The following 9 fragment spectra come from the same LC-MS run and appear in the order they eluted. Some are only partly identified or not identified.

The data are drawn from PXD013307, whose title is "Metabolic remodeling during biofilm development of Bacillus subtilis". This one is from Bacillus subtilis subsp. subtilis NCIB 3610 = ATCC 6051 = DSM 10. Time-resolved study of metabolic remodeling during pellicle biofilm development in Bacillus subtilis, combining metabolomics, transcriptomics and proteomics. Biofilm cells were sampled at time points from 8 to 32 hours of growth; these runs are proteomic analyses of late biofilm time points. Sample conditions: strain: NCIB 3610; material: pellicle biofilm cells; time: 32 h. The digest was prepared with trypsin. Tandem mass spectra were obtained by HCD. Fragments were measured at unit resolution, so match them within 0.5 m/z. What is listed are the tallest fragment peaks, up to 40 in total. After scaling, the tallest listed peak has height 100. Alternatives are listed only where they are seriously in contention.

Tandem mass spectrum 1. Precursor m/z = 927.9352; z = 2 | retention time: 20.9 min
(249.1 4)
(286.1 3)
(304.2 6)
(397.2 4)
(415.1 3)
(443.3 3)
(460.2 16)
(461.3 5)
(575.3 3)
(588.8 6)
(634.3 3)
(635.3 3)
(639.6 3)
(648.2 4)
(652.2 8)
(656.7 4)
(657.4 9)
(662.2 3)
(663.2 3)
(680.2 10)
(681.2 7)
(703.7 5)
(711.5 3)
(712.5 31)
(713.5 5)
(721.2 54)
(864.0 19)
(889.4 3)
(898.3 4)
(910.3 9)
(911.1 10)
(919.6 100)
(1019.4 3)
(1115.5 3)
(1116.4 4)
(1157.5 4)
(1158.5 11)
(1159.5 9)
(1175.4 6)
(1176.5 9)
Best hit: EGLDQHPSISSEDRER
Probability: 90%
Marked peaks: {"y2-H2O": 286.1, "y2": 304.2, "b4-H2O": 397.2, "b4": 415.1, "y3": 460.2, "y3 isotope": 461.3, "y4": 575.3, "a6": 652.2, "y11(2+)": 656.7, "b6-H2O": 662.2, "b6": 680.2, "y12(2+)": 721.2, "y10-H2O": 1157.5, "y10-NH3": 1158.5, "y10-NH3 isotope": 1159.5, "y10": 1175.4}

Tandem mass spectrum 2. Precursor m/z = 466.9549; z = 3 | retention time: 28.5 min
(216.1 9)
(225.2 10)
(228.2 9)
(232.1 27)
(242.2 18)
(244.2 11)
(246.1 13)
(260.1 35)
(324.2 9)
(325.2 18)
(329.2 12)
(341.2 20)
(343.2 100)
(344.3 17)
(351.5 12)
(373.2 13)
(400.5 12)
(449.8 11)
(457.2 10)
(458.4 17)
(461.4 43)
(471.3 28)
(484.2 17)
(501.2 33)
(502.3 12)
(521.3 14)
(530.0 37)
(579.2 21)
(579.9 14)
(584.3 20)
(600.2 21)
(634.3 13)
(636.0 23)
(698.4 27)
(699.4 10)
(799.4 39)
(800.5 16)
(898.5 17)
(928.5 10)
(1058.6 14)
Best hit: KLVC[+57.0215]VTNLKPVK
Probability: 99%
Marked peaks: {"b2-NH3": 225.2, "y2-H2O": 228.2, "b2": 242.2, "y2": 246.1, "b3-NH3": 324.2, "y3-H2O": 325.2, "b3": 341.2, "y3": 343.2, "b6(2+)": 351.5, "y7(2+)": 400.5, "y8(2+)": 449.8, "y4": 471.3, "b4-NH3": 484.2, "b4": 501.2, "b4 isotope": 502.3, "y9(2+)": 530.0, "y10(2+)": 579.2, "y5": 584.3, "b5": 600.2, "y11(2+)": 636.0, "y6": 698.4, "y6 isotope": 699.4, "y7": 799.4, "y7 isotope": 800.5, "y8": 898.5, "b8": 928.5, "y9": 1058.6}

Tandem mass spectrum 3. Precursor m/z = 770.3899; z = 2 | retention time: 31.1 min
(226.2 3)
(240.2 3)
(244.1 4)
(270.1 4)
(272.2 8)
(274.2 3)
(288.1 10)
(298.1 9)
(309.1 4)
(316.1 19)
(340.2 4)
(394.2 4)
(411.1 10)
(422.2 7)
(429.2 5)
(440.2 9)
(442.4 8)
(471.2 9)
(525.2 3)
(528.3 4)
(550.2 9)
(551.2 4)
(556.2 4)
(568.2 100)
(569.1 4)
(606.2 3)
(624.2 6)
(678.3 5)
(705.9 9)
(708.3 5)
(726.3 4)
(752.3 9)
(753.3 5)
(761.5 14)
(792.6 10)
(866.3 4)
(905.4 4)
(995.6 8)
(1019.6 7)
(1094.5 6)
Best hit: ENNYNLNGPIHVR
Probability: 99%
Marked peaks: {"b2-H2O": 226.2, "b2": 244.1, "y2": 274.2, "b3-H2O": 340.2, "y3-NH3": 394.2, "y3": 411.1, "y6": 678.3, "y12(2+)": 705.9, "p-H2O(2+)": 761.5, "y7": 792.6, "y8": 905.4, "y9": 1019.6}

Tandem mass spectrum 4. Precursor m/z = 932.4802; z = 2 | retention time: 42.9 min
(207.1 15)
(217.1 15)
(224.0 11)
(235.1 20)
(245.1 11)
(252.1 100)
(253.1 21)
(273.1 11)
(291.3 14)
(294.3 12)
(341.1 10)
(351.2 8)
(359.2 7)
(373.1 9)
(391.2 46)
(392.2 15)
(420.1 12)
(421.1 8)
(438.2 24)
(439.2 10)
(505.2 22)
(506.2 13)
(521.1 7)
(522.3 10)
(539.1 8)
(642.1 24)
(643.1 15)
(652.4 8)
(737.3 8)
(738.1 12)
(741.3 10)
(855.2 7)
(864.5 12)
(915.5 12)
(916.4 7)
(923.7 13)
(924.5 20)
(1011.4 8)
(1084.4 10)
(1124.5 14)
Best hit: HNWTLETQLVHNPFK
Probability: 99%
Marked peaks: {"a2": 224.0, "b2-NH3": 235.1, "b2": 252.1, "y2": 294.3, "y3-H2O": 373.1, "y3": 391.2, "y3 isotope": 392.2, "b3-H2O": 420.1, "b3": 438.2, "y4": 505.2, "b4-H2O": 521.1, "b4-NH3": 522.3, "b4": 539.1, "y5": 642.1, "b5": 652.4, "b12(2+)": 737.3, "y6": 741.3, "p-H2O(2+)": 923.7}

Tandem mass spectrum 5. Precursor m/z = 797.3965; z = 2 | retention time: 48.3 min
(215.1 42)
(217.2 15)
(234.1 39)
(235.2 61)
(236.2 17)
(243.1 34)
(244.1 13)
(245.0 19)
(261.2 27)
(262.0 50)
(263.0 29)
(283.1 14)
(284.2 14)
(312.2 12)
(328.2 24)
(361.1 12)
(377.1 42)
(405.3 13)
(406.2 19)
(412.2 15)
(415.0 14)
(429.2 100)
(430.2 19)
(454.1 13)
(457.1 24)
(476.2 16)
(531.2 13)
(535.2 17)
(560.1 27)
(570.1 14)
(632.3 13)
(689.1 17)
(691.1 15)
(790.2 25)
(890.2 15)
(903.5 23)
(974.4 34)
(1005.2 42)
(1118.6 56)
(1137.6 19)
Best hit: DVIEYALTEMPANK
Probability: 99%
Marked peaks: {"b2": 215.1, "y2-H2O": 243.1, "y2": 261.2, "b3": 328.2, "y4-NH3": 412.2, "y4": 429.2, "y4 isotope": 430.2, "b4": 457.1, "y5": 560.1, "y6": 689.1, "y7": 790.2, "y8": 903.5, "y9": 974.4, "y10": 1137.6}

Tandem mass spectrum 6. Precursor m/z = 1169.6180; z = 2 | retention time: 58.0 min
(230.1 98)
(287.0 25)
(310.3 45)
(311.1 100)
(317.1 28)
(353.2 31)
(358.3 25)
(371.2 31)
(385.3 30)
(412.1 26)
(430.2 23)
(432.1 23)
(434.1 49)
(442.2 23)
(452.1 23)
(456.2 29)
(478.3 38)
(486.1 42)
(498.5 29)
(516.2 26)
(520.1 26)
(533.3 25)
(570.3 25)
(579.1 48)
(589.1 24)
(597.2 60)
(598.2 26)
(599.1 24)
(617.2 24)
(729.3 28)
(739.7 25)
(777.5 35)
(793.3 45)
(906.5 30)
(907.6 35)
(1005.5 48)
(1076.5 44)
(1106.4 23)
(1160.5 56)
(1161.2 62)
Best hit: YM[+15.9949]TGQPVLVGTVAVETSELISK
Probability: 90%
Marked peaks: {"b2": 311.1, "b3": 412.1, "y4-H2O": 442.2, "b5": 597.2, "b5 isotope": 598.2, "y7": 777.5, "b7": 793.3, "y8 or b8": 906.5, "y9 or b9": 1005.5, "y10": 1076.5, "p-H2O(2+)": 1160.5}

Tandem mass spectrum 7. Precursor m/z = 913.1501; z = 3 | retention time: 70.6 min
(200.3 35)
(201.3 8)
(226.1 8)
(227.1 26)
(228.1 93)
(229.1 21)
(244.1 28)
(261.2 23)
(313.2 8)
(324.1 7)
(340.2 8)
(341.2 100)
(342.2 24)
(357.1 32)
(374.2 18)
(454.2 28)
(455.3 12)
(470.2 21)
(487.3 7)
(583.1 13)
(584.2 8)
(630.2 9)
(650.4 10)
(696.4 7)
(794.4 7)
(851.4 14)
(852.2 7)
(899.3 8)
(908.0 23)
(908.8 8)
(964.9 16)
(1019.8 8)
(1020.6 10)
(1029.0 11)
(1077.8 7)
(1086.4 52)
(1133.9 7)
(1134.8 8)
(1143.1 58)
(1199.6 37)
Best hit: NILLIDQILNTEDC[+57.0215]FREYILNK
Probability: 99%
Marked peaks: {"b2": 228.1, "y2-NH3 or y4(2+)": 244.1, "y2": 261.2, "a3": 313.2, "b3-NH3": 324.1, "b3": 341.2, "y3": 374.2, "b4": 454.2, "b4 isotope": 455.3, "y4-NH3": 470.2, "y4": 487.3, "y5": 650.4, "y12(2+)": 794.4, "y13(2+)": 851.4, "y14(2+)": 908.0, "y15(2+)": 964.9, "y16(2+)": 1029.0, "y17(2+)": 1086.4, "y19(2+)": 1199.6}

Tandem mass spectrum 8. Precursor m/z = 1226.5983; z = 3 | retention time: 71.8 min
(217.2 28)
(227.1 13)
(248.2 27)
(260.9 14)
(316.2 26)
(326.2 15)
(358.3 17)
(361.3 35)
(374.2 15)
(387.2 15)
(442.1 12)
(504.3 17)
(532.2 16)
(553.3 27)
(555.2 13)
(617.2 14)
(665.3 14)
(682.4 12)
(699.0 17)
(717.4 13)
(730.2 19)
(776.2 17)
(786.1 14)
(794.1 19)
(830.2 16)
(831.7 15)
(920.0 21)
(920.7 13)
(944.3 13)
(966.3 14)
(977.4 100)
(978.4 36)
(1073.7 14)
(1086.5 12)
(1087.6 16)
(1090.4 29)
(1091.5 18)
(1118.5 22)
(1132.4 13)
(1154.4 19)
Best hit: SEVSFDEPLNIDWDGNELLLSDVLGTDDDIITK
Probability: 90%
Marked peaks: {"b2": 217.2, "y2": 248.2, "b3": 316.2, "y3": 361.3, "b5-H2O": 532.2, "b6": 665.3, "b7-H2O": 776.2, "b7": 794.1, "y8": 920.7, "y9": 977.4, "y9 isotope": 978.4, "y20(2+)": 1073.7, "b19(2+)": 1087.6, "y10": 1090.4, "y10 isotope": 1091.5, "b10": 1118.5}

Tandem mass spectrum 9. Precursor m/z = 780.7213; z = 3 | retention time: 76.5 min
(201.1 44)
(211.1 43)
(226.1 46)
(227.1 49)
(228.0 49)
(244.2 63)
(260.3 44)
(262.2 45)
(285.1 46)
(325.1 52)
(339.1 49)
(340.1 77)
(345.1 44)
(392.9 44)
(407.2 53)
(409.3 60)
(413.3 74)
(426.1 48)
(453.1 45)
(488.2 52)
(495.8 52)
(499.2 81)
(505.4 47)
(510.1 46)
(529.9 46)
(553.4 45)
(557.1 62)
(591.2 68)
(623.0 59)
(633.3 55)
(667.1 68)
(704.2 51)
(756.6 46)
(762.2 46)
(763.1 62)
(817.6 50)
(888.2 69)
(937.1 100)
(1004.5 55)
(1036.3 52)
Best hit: ADAM[+15.9949]NMLGVAYEVAAILDTEVK
Probability: 50%
Alternative assignments: ADAMNM[+15.9949]LGVAYEVAAILDTEVK 40%
Too few site-determining ions to place the modification firmly.
Marked peaks (first sequence): {"y5": 591.2, "y6": 704.2, "b15(2+)": 762.2, "b7": 763.1, "y8": 888.2}